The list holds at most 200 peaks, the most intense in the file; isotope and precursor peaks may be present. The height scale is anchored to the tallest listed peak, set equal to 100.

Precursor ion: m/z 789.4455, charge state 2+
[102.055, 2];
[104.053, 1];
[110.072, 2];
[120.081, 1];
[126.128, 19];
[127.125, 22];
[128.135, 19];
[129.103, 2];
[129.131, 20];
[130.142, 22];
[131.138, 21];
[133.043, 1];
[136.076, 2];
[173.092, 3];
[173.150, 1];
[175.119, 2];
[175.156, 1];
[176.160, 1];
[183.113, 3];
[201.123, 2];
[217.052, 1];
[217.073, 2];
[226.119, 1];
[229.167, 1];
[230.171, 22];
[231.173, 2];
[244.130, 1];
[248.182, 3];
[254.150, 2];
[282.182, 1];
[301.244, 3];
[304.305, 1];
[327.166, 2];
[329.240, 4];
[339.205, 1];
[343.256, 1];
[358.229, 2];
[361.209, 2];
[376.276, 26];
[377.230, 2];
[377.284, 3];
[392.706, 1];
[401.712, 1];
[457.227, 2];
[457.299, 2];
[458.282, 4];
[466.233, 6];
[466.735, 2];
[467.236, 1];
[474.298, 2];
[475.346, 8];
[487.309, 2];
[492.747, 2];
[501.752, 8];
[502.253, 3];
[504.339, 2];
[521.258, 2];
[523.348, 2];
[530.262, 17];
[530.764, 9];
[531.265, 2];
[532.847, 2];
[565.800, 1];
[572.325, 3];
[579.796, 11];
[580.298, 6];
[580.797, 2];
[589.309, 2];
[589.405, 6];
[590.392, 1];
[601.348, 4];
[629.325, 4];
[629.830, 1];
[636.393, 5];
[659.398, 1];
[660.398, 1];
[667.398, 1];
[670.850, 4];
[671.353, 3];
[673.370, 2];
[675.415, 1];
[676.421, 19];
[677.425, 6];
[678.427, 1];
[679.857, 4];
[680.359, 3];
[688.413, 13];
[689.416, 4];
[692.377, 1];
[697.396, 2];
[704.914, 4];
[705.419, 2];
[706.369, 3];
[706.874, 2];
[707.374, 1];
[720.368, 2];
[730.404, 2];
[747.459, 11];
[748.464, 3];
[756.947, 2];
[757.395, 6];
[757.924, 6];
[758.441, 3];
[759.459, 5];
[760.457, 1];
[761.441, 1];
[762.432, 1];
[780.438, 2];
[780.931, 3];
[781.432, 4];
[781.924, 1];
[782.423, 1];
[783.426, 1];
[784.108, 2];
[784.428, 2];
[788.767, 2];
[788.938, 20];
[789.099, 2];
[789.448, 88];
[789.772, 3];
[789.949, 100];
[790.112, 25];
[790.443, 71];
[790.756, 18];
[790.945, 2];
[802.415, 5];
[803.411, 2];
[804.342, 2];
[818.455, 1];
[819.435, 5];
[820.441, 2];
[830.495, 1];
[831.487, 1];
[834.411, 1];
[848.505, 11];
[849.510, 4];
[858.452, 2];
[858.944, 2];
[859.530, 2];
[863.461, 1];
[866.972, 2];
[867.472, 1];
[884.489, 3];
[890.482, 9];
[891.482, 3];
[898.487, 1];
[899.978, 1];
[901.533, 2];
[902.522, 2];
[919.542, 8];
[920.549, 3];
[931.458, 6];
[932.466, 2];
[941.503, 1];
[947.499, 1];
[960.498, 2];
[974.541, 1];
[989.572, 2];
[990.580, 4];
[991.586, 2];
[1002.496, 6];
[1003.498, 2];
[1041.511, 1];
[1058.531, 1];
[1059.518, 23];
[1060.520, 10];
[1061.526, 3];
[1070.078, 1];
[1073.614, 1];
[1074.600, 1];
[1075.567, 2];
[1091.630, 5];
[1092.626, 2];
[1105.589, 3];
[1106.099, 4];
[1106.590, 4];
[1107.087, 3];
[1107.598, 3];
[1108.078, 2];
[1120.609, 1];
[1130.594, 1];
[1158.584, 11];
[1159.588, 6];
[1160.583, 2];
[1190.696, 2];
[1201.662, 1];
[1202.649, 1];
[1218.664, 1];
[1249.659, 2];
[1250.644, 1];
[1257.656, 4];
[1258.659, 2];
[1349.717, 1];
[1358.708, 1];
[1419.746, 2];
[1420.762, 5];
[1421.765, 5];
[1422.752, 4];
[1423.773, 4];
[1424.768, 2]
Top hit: [+229.1629]-VEMVMAPSQK[+229.1629]
Confidence: very strong, 99%
Next best: n/a
Modifications: a TMT 6/10/11-plex tag on the N-terminus and a TMT 6/10/11-plex tag on K10; Mass error: +2.6 ppm; Explained intensity: 48%; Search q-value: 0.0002; Taxon: Rattus norvegicus
Annotated peaks:
102.055 → E immonium
104.053 → M immonium
126.128 → reporter
127.125 → reporter
128.135 → reporter
129.131 → reporter
130.142 → reporter
131.138 → reporter
230.171 → tag ion
231.173 → tag ion iso1
301.244 → a1
329.240 → b1
376.276 → y1
458.282 → b2
487.309 → y2-NH3
504.339 → y2
688.413 → y4
689.416 → y4 iso1
759.459 → y5
760.457 → y5 iso1
780.438 → prec-H2O^2+
780.931 → prec-NH3^2+
781.432 → prec-NH3^2+ iso1
789.448 → prec^2+
789.949 → prec^2+ iso1
790.443 → prec^2+ iso2
790.945 → prec^2+ iso3
819.435 → b5
820.441 → b5 iso1
890.482 → b6
891.482 → b6 iso1
989.572 → y7
1120.609 → y8
1249.659 → y9

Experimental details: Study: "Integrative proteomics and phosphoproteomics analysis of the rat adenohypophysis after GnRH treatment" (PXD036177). Sample from Rattus norvegicus. Sample details: material: adenohypophysis; multiplexed conditions: negative control and GnRH (gonadorelin) treated. Enzyme used for proteolysis: trypsin. The instrument was Q Exactive HF, and the fragmentation method was HCD.